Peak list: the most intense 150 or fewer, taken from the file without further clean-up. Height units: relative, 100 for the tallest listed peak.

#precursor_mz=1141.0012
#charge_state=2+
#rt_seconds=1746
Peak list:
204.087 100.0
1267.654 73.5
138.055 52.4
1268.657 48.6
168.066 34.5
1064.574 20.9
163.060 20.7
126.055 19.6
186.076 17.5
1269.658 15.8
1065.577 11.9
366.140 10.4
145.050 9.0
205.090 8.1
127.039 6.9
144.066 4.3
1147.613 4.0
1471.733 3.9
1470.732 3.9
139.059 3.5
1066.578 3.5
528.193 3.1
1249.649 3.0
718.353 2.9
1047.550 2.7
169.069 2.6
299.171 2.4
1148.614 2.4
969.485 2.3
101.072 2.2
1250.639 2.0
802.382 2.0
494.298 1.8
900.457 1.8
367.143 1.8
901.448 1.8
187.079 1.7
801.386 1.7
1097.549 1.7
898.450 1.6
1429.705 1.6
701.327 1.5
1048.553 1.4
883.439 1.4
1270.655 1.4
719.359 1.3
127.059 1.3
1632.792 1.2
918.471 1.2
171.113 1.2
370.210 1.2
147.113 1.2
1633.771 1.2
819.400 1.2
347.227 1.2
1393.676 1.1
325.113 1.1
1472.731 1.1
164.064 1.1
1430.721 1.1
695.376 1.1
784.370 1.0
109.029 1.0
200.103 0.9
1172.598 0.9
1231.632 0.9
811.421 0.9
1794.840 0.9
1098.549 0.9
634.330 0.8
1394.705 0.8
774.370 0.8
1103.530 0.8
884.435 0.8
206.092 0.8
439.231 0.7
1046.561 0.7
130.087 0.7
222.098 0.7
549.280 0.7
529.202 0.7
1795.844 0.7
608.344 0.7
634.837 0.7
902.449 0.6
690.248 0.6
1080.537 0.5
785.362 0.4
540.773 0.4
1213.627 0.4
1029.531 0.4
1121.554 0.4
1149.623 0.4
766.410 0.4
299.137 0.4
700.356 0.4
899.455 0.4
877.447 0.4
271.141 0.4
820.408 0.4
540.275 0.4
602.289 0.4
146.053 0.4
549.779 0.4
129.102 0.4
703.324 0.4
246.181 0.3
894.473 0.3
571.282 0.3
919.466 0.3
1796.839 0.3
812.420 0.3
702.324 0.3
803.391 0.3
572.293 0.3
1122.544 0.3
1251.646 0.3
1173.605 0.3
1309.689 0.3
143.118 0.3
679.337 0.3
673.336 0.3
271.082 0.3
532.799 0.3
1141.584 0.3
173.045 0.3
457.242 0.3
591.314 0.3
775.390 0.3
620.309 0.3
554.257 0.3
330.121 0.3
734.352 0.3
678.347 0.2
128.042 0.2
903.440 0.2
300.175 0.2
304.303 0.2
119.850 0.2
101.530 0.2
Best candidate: VAQASN[Glycan:HexNAc2Hex5]FTVK
Chance of being right: 0.90
Other candidates: none
Calculated monoisotopic mass: 2279.9891 Da
Protein match: LD29322p (Dmel\CG8507, Q9VH64)
Taxon: Drosophila melanogaster
Matched peaks:
immonium Q	101.072
y1-H2O	129.102
ox HexNAc fragment	138.055
ox HexNAc fragment 13C	139.059
ox HexNAc fragment	144.066
y1	147.113
ox HexNAc-2H2O	168.066
ox HexNAc-2H2O 13C	169.069
b2	171.113
ox HexNAc-H2O	186.076
ox HexNAc-H2O 13C	187.079
internal-AQ	200.103
ox HexNAc	204.087
ox HexNAc 13C	205.090
ox HexNAc 13C2	206.092
internal-AQA	271.141
b3	299.171
b3 13C	300.175
y3	347.227
ox HexHexNAc	366.140
ox HexHexNAc 13C	367.143
b4	370.210
y4	494.298
ox Hex2HexNAc	528.193
ox Hex2HexNAc 13C	529.202
y6	695.376
b7-NH3	701.327
b7	718.353
b7 13C	719.359
b8-H2O	801.386
b8-NH3	802.382
b8-NH3 13C	803.391
b8	819.400
b8 13C	820.408
b9-H2O	900.457
b9-NH3	901.448
b9-NH3 13C	902.449
b9	918.471
Y0	1064.574
Y0 13C	1065.577
Y0 13C2	1066.578
Y1	1267.654
Y1 13C	1268.657
Y1 13C2	1269.658
Y1 13C3	1270.655
Y2	1470.732
Y2 13C	1471.733
Y2 13C2	1472.731
Y3	1632.792

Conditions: The sample was prepared from Drosophila melanogaster. The digest was prepared with trypsin. MS instrument: Q Exactive | fragmentation: HCD.